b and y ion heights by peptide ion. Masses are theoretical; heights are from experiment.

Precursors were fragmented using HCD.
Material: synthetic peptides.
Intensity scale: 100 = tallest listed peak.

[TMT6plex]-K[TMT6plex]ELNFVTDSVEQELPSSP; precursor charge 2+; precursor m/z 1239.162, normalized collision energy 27
1. 203.103/4 y2+
2. 290.135/1 y3+
3. 387.187/29 y4+
4. 500.271/5 y5+
5. 587.428/1 b1+
6. 746.924/2 b9++
7. 757.373/1 y7+
8. 796.458/3 b10++
9. 860.980/7 b11++
10. 886.415/1 y8+
11. 925.009/10 b12++
12. 989.530/63 b13++
13. 1046.072/100 b14++
14. 1090.666/1 b5+
15. 1094.599/4 b15++
16. 1138.115/8 b16++
17. 1181.631/23 b17++
18. 1189.734/3 b6+
19. 1405.809/5 b8+
20. 1591.910/2 b10+

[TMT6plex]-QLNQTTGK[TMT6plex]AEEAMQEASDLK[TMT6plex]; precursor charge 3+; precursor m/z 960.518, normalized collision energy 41
1. 358.229/100 b1+
2. 376.276/94 y1+
3. 471.313/33 b2+
4. 489.360/94 y2+
5. 585.356/26 b3+
6. 604.387/12 y3+
7. 665.398/17 b8++
8. 691.419/17 y4+
9. 700.917/13 b9++
10. 713.414/25 b4+
11. 762.456/19 y5+
12. 765.438/23 b10++
13. 829.959/29 b11++
14. 865.478/19 b12++
15. 891.498/11 y6+
16. 930.998/9 b13++
17. 972.531/9 b7+
18. 983.022/9 y14++

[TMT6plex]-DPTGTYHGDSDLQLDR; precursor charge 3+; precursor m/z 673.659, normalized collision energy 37
1. 175.119/72 y1+
2. 290.146/7 y2+
3. 345.197/88 b1+
4. 403.230/9 y3+
5. 442.250/5 b2+
6. 501.248/13 b7++
7. 529.759/11 b8++
8. 531.289/10 y4+
9. 543.298/13 b3+
10. 578.273/58 y10++
11. 587.272/15 b9++
12. 600.319/36 b4+
13. 630.788/5 b10++
14. 644.373/63 y5+
15. 659.805/3 y11++
16. 688.302/36 b11++
17. 701.367/98 b5+
18. 744.844/5 b12++
19. 759.400/12 y6+
20. 808.873/4 b13++
21. 837.890/10 y15++
22. 846.432/62 y7+
23. 864.430/60 b6+
24. 961.458/20 y8+
25. 1018.480/100 y9+
26. 1155.539/14 y10+

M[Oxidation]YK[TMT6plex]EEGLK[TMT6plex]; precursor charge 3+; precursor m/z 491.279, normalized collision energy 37
1. 311.106/9 b2+
2. 334.686/16 b3++
3. 376.276/100 y1+
4. 399.207/4 b4++
5. 489.360/19 y2+
6. 546.381/98 y3+
7. 581.366/28 y6++
8. 662.897/9 y7++
9. 675.424/23 y4+
10. 804.466/15 y5+

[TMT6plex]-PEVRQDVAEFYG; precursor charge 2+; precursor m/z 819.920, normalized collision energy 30
1. 239.103/25 y2+
2. 386.171/5 y3+
3. 456.266/18 b2+
4. 477.764/69 b6++
5. 527.298/14 b7++
6. 555.334/7 b3+
7. 562.817/16 b8++
8. 627.338/100 b9++
9. 700.872/84 b10++
10. 711.435/7 b4+
11. 782.404/45 b11++
12. 954.521/8 b6+
13. 1053.589/3 b7+
14. 1124.626/5 b8+
15. 1183.574/7 y10+
16. 1253.669/10 b9+
17. 1400.737/4 b10+

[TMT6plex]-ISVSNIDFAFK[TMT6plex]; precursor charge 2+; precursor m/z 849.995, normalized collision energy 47
1. 343.254/95 b1+
2. 376.276/53 y1+
3. 430.286/100 b2+
4. 523.344/25 y2+
5. 529.355/23 b3+
6. 594.381/12 y3+
7. 616.387/20 b4+
8. 730.430/20 b5+
9. 741.450/10 y4+
10. 843.514/3 b6+
11. 856.477/3 y5+
12. 958.541/18 b7+
13. 1105.609/2 b8+

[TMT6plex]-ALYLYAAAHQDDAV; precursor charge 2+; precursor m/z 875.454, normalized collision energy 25
1. 301.207/4 b1+
2. 414.291/7 b2+
3. 547.236/9 y5+
4. 577.355/8 b3+
5. 602.340/17 b9++
6. 666.369/43 b10++
7. 684.295/19 y6+
8. 690.439/7 b4+
9. 723.883/29 b11++
10. 755.332/11 y7+
11. 781.396/75 b12++
12. 816.915/100 b13++
13. 853.502/10 b5+
14. 924.539/10 b6+
15. 995.576/15 b7+
16. 1066.613/29 b8+
17. 1203.672/7 b9+

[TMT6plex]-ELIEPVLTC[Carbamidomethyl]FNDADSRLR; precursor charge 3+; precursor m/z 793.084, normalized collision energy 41
1. 175.119/21 y1+
2. 222.656/2 y3++
3. 266.172/48 y4++
4. 288.203/9 y2+
5. 323.685/2 y5++
6. 359.213/50 b1+
7. 416.717/1 y7++
8. 444.304/11 y3+
9. 472.297/58 b2+
10. 473.739/1 y8++
11. 531.336/18 y4+
12. 547.273/1 y9++
13. 585.381/49 b3+
14. 627.288/2 y10++
15. 646.363/2 y5+
16. 677.812/1 y11++
17. 714.424/100 b4+
18. 717.400/7 y6+
19. 734.354/1 y12++
20. 811.476/11 b5+
21. 832.427/7 y7+
22. 910.545/19 b6+
23. 946.470/2 y8+
24. 1023.629/3 b7+
25. 1253.569/1 y10+
26. 1354.617/1 y11+

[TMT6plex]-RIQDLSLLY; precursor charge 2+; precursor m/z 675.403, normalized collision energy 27
1. 182.081/4 y1+
2. 295.165/9 y2+
3. 371.724/12 b4++
4. 428.266/4 b5++
5. 471.782/9 b6++
6. 528.324/50 b7++
7. 584.866/100 b8++
8. 742.441/5 b4+
9. 855.525/2 b5+
10. 942.557/4 b6+
11. 1055.641/13 b7+
12. 1168.725/4 b8+

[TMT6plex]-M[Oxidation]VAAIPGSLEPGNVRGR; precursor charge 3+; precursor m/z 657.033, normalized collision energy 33
1. 175.119/27 y1+
2. 232.140/9 y2+
3. 329.691/1 y6++
4. 377.206/9 b1+
5. 378.217/100 y7++
6. 388.242/2 y3+
7. 442.738/4 y8++
8. 476.274/10 b2+
9. 487.310/3 y4+
10. 499.281/6 y9++
11. 542.797/2 y10++
12. 547.311/14 b3+
13. 618.348/41 b4+
14. 619.834/44 y12++
15. 658.374/4 y6+
16. 676.376/5 y13++
17. 711.894/4 y14++
18. 731.432/31 b5+
19. 747.413/10 y15++
20. 755.427/48 y7+
21. 796.947/9 y16++
22. 884.470/13 y8+
23. 897.990/3 b16++
24. 972.539/4 b8+
25. 997.554/4 y9+
26. 1141.607/6 y11+
27. 1238.660/21 y12+

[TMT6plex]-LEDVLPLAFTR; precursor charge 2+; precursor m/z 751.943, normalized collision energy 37
1. 175.119/47 y1+
2. 276.167/8 y2+
3. 343.254/35 b1+
4. 423.235/7 y3+
5. 472.297/24 b2+
6. 494.272/7 y4+
7. 587.324/100 b3+
8. 607.356/2 y5+
9. 686.392/58 b4+
10. 704.409/34 y6+
11. 799.476/91 b5+
12. 817.493/16 y7+
13. 896.529/5 b6+
14. 916.561/51 y8+
15. 1009.613/11 b7+
16. 1031.588/16 y9+
17. 1080.650/11 b8+
18. 1160.631/21 y10+
19. 1227.719/3 b9+